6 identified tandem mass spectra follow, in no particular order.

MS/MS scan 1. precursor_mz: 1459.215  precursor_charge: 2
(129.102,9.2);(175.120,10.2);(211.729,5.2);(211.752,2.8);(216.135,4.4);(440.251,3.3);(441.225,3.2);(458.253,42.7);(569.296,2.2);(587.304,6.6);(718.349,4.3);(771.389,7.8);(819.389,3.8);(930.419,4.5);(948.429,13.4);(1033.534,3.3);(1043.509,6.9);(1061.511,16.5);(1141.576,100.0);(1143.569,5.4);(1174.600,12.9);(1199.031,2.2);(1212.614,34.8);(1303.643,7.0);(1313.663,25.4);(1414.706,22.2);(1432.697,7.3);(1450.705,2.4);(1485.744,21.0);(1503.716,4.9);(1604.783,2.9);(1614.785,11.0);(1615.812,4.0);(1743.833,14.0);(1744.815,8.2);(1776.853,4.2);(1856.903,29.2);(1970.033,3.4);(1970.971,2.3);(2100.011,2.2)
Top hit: ISKEEMTEILEEATTAPSSVNAQPWR
Confidence in the match: 0.99
Species: Bacillus subtilis
Identified fragments: {"y1": 175.12, "internal SK": 216.14, "b4-H2O": 440.25, "y3-NH3": 441.23, "b4": 458.25, "b5-H2O": 569.30, "b5": 587.30, "b6": 718.35, "y6": 771.39, "b7": 819.39, "b8-H2O": 930.42, "b8": 948.43, "b9-H2O": 1043.51, "b9": 1061.51, "y10": 1141.58, "b10": 1174.60, "y11": 1212.61, "b11": 1303.64, "y12": 1313.66, "y13": 1414.71, "b12": 1432.70, "p-NH3++": 1450.71, "y14": 1485.74, "b13": 1503.72, "b14": 1604.78, "y15": 1614.79, "y16": 1743.83, "b16": 1776.85, "y17": 1856.90}

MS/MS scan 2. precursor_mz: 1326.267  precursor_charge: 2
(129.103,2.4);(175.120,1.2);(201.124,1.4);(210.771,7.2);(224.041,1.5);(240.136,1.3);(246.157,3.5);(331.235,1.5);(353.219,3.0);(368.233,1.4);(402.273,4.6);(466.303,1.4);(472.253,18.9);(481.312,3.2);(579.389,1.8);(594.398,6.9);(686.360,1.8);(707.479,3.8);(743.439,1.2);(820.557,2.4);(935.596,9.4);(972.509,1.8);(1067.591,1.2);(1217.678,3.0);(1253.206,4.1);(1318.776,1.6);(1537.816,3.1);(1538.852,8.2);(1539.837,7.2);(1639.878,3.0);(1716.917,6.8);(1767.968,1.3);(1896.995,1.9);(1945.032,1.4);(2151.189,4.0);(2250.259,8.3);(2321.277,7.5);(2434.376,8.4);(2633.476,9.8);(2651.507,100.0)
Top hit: KPAALIILDGFGLRNETVGNAVALAK
Confidence in the match: 0.90
Species: Bacillus subtilis
Identified fragments: {"y1-H2O": 129.10, "y2-NH3": 201.12, "y3": 331.24, "internal PAAL": 353.22, "b4": 368.23, "y4": 402.27, "internal PAALI": 466.30, "b5": 481.31, "internal PAALII": 579.39, "b6": 594.40, "b7": 707.48, "y8": 743.44, "b8": 820.56, "b9": 935.60, "b21-NH3++": 1067.59, "b24++": 1217.68, "b25++": 1253.21, "y17": 1716.92, "y19": 1945.03, "b21": 2151.19, "b22": 2250.26, "b23": 2321.28, "b24": 2434.38, "p": 2651.51}

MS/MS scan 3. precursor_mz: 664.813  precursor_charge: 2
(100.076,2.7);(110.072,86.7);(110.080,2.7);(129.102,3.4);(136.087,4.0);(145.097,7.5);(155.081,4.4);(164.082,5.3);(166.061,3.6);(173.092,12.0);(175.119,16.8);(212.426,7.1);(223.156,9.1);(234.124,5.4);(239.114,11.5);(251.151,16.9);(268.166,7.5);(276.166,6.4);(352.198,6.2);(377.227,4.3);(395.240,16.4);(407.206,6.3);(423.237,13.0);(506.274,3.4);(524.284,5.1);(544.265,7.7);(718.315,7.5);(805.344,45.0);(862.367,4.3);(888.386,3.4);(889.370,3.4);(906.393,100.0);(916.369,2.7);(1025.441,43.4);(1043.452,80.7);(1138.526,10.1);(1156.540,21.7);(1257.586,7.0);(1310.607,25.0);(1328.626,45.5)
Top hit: ATLHTSC[+71.0371]HMTR
Confidence in the match: 0.90
Species: Bacillus subtilis
Identified fragments: {"H immonium": 110.07, "a2": 145.10, "b2-H2O": 155.08, "b2": 173.09, "y1": 175.12, "internal LH-CO": 223.16, "internal HT": 239.11, "internal LH": 251.15, "b3-H2O": 268.17, "y2": 276.17, "internal TLH": 352.20, "a4": 395.24, "y3": 407.21, "b4": 423.24, "b5-H2O": 506.27, "b5": 524.28, "y4": 544.27, "y5": 718.32, "y6": 805.34, "y7-H2O": 888.39, "y7-NH3": 889.37, "y7": 906.39, "y8-H2O": 1025.44, "y8": 1043.45, "y9-H2O": 1138.53, "y9": 1156.54, "y10": 1257.59, "p": 1328.63}

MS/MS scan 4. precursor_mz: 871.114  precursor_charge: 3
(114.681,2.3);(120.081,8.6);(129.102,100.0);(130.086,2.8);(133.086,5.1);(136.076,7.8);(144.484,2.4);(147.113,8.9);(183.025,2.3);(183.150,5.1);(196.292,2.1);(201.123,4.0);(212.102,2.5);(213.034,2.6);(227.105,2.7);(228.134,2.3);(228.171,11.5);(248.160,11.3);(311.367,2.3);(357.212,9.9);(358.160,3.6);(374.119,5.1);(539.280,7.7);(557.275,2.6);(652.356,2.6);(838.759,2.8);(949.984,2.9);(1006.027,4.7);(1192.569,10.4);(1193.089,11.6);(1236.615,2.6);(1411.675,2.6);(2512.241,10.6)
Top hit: VKEDELINEIEDYNRVIYQTK
Confidence in the match: 0.90
Species: Bacillus subtilis
Identified fragments: {"y1-H2O": 129.10, "y1-NH3": 130.09, "Y immonium": 136.08, "y1": 147.11, "b2": 228.17, "y2": 248.16, "b3": 357.21, "internal DEL": 358.16, "internal EDE": 374.12, "y4": 539.28, "y5": 652.36, "y16++": 1006.03, "y19++": 1192.57, "y11-NH3": 1411.68, "y20": 2512.24}

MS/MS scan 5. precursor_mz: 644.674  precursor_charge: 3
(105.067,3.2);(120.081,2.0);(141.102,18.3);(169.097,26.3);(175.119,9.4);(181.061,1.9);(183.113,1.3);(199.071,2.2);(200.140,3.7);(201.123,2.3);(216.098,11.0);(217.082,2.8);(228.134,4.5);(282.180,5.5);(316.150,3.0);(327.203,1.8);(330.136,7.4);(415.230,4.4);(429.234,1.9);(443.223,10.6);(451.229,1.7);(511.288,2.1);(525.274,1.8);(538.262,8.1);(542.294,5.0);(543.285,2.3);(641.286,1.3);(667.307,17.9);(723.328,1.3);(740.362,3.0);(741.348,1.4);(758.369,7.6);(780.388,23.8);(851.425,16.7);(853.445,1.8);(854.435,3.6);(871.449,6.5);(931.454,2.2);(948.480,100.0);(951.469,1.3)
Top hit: SQNIVTELLPALDSFER
Confidence in the match: 0.90
Species: Bacillus subtilis
Identified fragments: {"F immonium": 120.08, "y1": 175.12, "b2-NH3": 199.07, "b2": 216.10, "a4": 415.23, "b4": 443.22, "y3": 451.23, "y4": 538.26, "b5": 542.29}

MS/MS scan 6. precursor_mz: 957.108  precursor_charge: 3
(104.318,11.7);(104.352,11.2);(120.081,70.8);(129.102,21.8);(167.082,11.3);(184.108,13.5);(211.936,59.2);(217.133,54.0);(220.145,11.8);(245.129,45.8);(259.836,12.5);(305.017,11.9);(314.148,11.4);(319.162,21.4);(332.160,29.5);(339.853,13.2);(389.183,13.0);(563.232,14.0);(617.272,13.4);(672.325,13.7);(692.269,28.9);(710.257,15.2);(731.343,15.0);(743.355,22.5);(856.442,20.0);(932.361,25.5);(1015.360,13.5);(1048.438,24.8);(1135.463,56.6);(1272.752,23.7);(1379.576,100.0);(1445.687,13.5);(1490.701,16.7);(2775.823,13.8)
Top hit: QMDFILKEDGELAPFSVQEEDEGDK
Confidence in the match: 0.90
Species: Bacillus subtilis
Identified fragments: {"F immonium": 120.08, "y1-H2O": 129.10, "internal PF-CO": 217.13, "internal PF": 245.13, "internal PFS-H2O": 314.15, "y3": 319.16, "internal PFS": 332.16, "y5": 563.23, "b5-H2O": 617.27, "y6": 692.27, "b6-NH3": 731.34, "y8-NH3": 932.36, "y9": 1048.44, "y10": 1135.46, "y12": 1379.58, "b13": 1490.70}

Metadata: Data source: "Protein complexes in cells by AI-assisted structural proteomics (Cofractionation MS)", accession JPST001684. Sample organism: Bacillus subtilis subsp. subtilis str. 168. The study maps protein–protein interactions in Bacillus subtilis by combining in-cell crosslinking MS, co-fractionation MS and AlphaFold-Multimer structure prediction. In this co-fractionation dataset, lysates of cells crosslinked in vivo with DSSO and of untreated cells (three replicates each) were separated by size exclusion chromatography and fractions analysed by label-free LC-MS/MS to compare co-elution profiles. For digestion, trypsin was used. Measurements were performed with Q Exactive as the instrument.